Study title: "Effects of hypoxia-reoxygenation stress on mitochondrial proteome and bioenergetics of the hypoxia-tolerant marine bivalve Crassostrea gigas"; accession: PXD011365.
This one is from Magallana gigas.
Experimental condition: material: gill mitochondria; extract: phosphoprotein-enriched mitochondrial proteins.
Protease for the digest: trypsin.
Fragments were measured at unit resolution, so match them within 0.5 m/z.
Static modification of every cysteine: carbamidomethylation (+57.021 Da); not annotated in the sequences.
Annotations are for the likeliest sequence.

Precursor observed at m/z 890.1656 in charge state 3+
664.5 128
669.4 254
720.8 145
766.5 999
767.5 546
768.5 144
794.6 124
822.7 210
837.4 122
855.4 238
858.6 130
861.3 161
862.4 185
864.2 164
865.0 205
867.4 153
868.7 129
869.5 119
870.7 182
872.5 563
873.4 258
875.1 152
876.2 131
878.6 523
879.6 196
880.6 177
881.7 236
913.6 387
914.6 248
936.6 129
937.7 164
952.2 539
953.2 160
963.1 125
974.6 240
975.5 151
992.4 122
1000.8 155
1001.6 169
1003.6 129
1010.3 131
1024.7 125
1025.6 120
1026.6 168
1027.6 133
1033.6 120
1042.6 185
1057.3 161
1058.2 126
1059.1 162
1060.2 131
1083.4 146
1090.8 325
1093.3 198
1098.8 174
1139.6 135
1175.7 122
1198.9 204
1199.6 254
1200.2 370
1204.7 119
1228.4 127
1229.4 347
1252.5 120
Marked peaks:
913.6  y8
1057.3  y19^2+
664.5  b12^2+
878.6  b16^2+
1139.6  b10-H2O
669.4  y6 or b6
766.5  y7 or b7
952.2  y17^2+ or b17^2+
1000.8  y18^2+ or b18^2+
1026.6  y9 or b9
914.6  y8 isotope
Call: IVIDDLPIFMGLISDLFPALNVPR, 0.90
PTMs: none
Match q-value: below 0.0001
Source protein: Dynein beta chain, ciliary (CGI_10005381, K1PAG1)
Location: 2059-2082
Protein's organism: Magallana gigas
Order taken from the database: I1-D5, L6-L12, I13-L16, F17-R24